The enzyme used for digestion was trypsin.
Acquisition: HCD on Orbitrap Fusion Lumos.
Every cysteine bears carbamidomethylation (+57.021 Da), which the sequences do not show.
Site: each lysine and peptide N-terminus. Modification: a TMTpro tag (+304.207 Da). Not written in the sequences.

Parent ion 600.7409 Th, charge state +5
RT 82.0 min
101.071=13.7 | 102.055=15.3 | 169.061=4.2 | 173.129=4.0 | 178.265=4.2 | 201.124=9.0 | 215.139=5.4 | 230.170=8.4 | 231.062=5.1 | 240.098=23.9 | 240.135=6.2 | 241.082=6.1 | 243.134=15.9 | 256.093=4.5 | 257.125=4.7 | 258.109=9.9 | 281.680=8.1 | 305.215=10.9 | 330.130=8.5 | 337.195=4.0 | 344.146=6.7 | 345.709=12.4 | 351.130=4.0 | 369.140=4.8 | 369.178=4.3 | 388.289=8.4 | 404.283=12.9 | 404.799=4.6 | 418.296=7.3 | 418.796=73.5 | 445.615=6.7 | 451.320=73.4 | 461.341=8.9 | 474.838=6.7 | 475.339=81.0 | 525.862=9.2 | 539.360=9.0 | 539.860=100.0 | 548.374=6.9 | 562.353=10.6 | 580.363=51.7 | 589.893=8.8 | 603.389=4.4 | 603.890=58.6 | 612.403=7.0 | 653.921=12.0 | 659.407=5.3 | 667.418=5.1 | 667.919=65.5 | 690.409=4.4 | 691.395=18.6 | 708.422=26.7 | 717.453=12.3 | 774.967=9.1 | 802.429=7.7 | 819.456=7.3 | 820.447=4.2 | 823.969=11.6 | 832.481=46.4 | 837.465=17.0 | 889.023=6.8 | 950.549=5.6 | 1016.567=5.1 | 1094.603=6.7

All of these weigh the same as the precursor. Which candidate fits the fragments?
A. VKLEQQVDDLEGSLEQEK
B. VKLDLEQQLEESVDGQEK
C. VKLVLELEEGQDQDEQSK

A; VKLEQQVDDLEGSLEQEK.

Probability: 0.99
Labelled peaks: 101.071: Q immonium | 102.055: E immonium | 173.129: internal SL-CO | 201.124: internal SL | 215.139: internal LE-CO | 231.062: internal DD | 240.098: internal EQ-H2O | 243.134: internal LE | 257.125: internal QQ | 258.109: internal EQ | 281.680: y(2)-H2O++ | 305.215: intact tag | 330.130: internal VDD | 344.146: internal DDL | 345.709: y(3)-H2O++ | 404.283: b(1) | 418.796: b(2)++ | 451.320: y(1) | 475.339: b(3)++ | 539.860: b(4)++ | 562.353: y(2)-H2O | 580.363: y(2) | 603.890: b(5)++ | 659.407: b(6)-NH3++ | 667.919: b(6)++ | 690.409: y(3)-H2O | 691.395: y(3)-NH3 | 708.422: y(3) | 717.453: b(7)++ | 774.967: b(8)++ | 819.456: y(4)-H2O | 823.969: b(9)-NH3++ | 832.481: b(9)++ | 837.465: y(4) | 889.023: b(10)++ | 950.549: y(5) | 1016.567: b(13)-H2O++ | 1094.603: y(7)